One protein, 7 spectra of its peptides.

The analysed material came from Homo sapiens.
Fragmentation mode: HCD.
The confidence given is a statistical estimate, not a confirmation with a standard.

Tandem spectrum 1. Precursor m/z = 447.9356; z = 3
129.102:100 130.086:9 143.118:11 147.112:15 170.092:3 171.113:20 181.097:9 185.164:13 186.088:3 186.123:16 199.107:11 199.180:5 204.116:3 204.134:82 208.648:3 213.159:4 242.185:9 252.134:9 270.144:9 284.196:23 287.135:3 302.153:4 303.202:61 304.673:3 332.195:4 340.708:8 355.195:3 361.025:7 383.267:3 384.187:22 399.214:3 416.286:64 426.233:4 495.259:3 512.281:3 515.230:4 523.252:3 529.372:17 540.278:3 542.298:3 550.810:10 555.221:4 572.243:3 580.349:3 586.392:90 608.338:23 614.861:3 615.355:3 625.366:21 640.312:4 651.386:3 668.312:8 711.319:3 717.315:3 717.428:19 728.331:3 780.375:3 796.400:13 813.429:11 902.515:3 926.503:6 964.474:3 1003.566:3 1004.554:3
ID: LKPTANMGILVGK - 99%
Assigned peaks: 147.112 y1, 204.134 y2, 303.202 y3, 416.286 y4, 208.648 y4^2, 529.372 y5, 586.392 y6, 717.428 y7, 902.515 y9, 1003.566 y10, 550.810 y11^2, 614.861 y12^2, 242.185 b2, 625.366 b6, 813.429 b8, 926.503 b9, 129.102 y1-18, 130.086 y1-17, 186.123 y2-18, 542.298 y11-17^2, 608.338 b6-17, 304.673 b6-17^2, 796.400 b8-17, 143.118 internal GI-28, 171.113 internal GI, 181.097 internal PT-18, 185.164 internal LV-28, 186.088 internal AN, 199.107 internal PT, 213.159 internal LV, 252.134 internal PTA-18, 270.144 internal PTA, 284.196 internal GIL, 287.135 internal TAN, 302.153 internal MGI, 383.267 internal GILV, 384.187 internal PTAN, 515.230 internal PTANM

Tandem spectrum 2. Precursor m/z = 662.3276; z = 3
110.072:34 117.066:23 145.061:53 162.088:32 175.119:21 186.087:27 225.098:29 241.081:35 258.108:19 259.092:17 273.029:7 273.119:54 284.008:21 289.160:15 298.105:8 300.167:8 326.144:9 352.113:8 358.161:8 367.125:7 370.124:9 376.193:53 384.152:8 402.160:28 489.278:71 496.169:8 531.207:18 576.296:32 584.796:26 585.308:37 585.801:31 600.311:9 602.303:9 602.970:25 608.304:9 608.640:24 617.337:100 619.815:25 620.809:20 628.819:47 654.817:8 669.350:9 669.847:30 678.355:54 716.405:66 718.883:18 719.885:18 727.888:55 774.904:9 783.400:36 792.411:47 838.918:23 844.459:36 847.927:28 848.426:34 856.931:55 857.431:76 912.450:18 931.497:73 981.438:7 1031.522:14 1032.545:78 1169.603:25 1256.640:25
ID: SGQEEVVSHTSQVQLSNR - 99%
Assigned peaks: 175.119 y1, 289.160 y2, 376.193 y3, 489.278 y4, 617.337 y5, 716.405 y6, 844.459 y7, 931.497 y8, 1032.545 y9, 1169.603 y10, 585.308 y10^2, 1256.640 y11, 628.819 y11^2, 678.355 y12^2, 727.888 y13^2, 792.411 y14^2, 856.931 y15^2, 145.061 b2, 273.119 b3, 402.160 b4, 531.207 b5, 600.311 y5-17, 300.167 y5-18^2, 576.296 y10-18^2, 619.815 y11-18^2, 669.350 y12-18^2, 669.847 y12-17^2, 718.883 y13-18^2, 783.400 y14-18^2, 847.927 y15-18^2, 848.426 y15-17^2, 912.450 y16-17^2, 384.152 b4-18, 117.066 a2, 186.087 internal GQ, 225.098 internal SH, 241.081 internal EE-18, 258.108 internal QE, 259.092 internal EE, 326.144 internal SHT, 358.161 internal EEV, 110.072 imm H, 857.431 y15^2 13C

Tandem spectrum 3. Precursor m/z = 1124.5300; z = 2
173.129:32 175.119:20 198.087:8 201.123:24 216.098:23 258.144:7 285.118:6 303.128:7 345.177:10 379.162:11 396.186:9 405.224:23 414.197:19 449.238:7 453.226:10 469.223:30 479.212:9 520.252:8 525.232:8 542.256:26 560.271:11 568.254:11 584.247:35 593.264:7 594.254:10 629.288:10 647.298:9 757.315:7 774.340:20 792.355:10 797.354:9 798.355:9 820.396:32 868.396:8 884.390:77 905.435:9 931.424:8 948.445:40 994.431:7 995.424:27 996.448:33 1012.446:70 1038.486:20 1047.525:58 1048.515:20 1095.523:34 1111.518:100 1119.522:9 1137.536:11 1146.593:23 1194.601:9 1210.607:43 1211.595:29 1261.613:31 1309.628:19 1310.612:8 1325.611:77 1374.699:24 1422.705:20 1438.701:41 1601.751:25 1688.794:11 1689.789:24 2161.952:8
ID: SLGSSQSYLDVVQSNVDM(ox)FR - 99%
Assigned peaks: 175.119 y1, 469.223 y3, 584.247 y4, 797.354 y6, 884.390 y7, 1012.446 y8, 1111.518 y9, 1210.607 y10, 1325.611 y11, 1438.701 y12, 1601.751 y13, 1688.794 y14, 201.123 b2, 258.144 b3, 345.177 b4, 560.271 b6, 647.298 b7, 1038.486 b10, 1137.536 b11, 405.224 y3-64, 520.252 y4-64, 820.396 y7-64, 948.445 y8-64, 994.431 y8-18, 995.424 y8-17, 1047.525 y9-64, 1146.593 y10-64, 1261.613 y11-64, 1374.699 y12-64, 414.197 b5-18, 542.256 b6-18, 629.288 b7-18, 792.355 b8-18, 905.435 b9-18, 1119.522 b11-18, 173.129 a2, 198.087 internal SQ-18, 216.098 internal SQ, 285.118 internal SSQ-18, 303.128 internal SSQ, 379.162 internal QSY, 479.212 internal SYLD, 798.355 y6 13C

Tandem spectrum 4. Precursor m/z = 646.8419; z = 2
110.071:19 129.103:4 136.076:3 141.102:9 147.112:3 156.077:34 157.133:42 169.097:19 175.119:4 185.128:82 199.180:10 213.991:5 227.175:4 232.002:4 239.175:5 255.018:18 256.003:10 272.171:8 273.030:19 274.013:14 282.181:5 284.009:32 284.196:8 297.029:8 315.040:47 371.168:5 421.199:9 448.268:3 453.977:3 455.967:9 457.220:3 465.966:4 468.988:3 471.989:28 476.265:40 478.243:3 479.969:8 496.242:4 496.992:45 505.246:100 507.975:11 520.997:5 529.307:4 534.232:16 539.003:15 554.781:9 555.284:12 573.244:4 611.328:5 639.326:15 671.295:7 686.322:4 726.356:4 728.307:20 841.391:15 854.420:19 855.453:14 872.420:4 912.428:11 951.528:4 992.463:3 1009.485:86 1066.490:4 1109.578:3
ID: ALVPALGHYSQH - 99%
Assigned peaks: 156.077 y1, 371.168 y3, 534.232 y4, 671.295 y5, 728.307 y6, 841.391 y7, 421.199 y7^2, 912.428 y8, 1009.485 y9, 505.246 y9^2, 554.781 y10^2, 611.328 y11^2, 185.128 b2, 284.196 b3, 992.463 y9-17, 496.242 y9-18^2, 157.133 a2, 141.102 internal PA-28, 169.097 internal PA, 282.181 internal PAL, 476.265 internal PALGH, 639.326 internal PALGHY, 110.071 imm H, 136.076 imm Y, 555.284 y10^2 13C

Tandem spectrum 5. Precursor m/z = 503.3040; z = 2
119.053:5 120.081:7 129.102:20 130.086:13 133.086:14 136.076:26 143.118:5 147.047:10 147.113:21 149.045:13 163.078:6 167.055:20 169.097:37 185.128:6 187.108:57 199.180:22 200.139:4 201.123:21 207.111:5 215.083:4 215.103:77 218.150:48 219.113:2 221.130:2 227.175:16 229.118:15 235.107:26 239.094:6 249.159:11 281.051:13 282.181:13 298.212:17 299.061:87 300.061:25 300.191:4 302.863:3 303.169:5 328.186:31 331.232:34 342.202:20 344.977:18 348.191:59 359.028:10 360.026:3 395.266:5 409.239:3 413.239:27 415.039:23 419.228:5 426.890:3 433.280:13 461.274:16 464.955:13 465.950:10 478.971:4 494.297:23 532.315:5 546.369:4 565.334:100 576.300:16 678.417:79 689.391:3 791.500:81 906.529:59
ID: VDLLAYIAK - 99%
Assigned peaks: 147.113 y1, 218.150 y2, 331.232 y3, 494.297 y4, 565.334 y5, 678.417 y6, 791.500 y7, 906.529 y8, 215.103 b2, 328.186 b3, 129.102 y1-18, 130.086 y1-17, 200.139 y2-18, 201.123 y2-17, 187.108 a2, 300.191 a3, 185.128 internal LA, 199.180 internal LL-28, 207.111 internal AY-28, 227.175 internal LL, 229.118 internal DL, 235.107 internal AY, 298.212 internal LLA, 342.202 internal DLL, 348.191 internal LAY, 413.239 internal DLLA, 419.228 internal AYIA, 461.274 internal LLAY, 136.076 imm Y

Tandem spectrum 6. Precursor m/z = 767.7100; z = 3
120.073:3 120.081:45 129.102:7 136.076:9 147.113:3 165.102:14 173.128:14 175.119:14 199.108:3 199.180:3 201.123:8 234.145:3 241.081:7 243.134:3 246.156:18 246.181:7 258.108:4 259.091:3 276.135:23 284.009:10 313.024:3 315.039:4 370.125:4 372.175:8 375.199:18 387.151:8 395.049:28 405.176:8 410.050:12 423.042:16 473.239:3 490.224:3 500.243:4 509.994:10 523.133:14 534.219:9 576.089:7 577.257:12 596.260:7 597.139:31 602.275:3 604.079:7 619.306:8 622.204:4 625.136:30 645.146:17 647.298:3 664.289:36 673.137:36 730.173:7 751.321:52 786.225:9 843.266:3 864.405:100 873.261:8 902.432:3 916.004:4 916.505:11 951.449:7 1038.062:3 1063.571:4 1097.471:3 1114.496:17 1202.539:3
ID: IAKFQEELPMYSLSSSDEAR - 99%
Assigned peaks: 175.119 y1, 246.156 y2, 375.199 y3, 490.224 y4, 577.257 y5, 664.289 y6, 751.321 y7, 864.405 y8, 1114.496 y10, 1097.471 y10-17, 173.128 internal SL-28, 201.123 internal SL, 241.081 internal EE-18, 243.134 internal EL, 258.108 internal QE, 259.091 internal EE, 276.135 internal FQ, 372.175 internal EEL, 387.151 internal QEE, 405.176 internal FQE, 534.219 internal FQEE, 120.081 imm F, 136.076 imm Y

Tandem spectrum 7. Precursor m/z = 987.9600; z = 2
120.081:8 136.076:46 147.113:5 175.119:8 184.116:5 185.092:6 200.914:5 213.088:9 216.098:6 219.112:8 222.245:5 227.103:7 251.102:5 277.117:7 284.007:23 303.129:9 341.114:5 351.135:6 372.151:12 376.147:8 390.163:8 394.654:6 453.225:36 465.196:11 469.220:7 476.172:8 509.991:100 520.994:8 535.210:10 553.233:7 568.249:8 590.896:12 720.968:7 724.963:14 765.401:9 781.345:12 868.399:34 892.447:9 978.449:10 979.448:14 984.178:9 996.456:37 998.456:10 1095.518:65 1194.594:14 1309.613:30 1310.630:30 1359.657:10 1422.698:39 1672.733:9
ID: SSQSYLDVVQSNVDMFR - 90%
Assigned peaks: 175.119 y1, 453.225 y3, 568.249 y4, 868.399 y7, 996.456 y8, 1095.518 y9, 1194.594 y10, 1309.613 y11, 1422.698 y12, 303.129 b3, 390.163 b4, 553.233 b5, 781.345 b7, 978.449 y8-18, 372.151 b4-18, 535.210 b5-18, 979.448 p-17^2, 216.098 internal SQ, 251.102 internal SY, 120.081 imm F, 136.076 imm Y

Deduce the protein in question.
Ubiquitin-conjugating enzyme E2 variant 3 (UEVLD, Q8IX04).

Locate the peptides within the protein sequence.
LKPTANMGILVGK (89-101), IAKFQEELPMYSLSSSDEAR (132-151), VDLLAYIAK (153-161), SLGSSQSYLDVVQSNVDMFR (255-274), SSQSYLDVVQSNVDMFR (258-274), ALVPALGHYSQH (275-286), SGQEEVVSHTSQVQLSNR (358-375).

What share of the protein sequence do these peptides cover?
The peptides include 92 of the 471 residues of the protein (20%).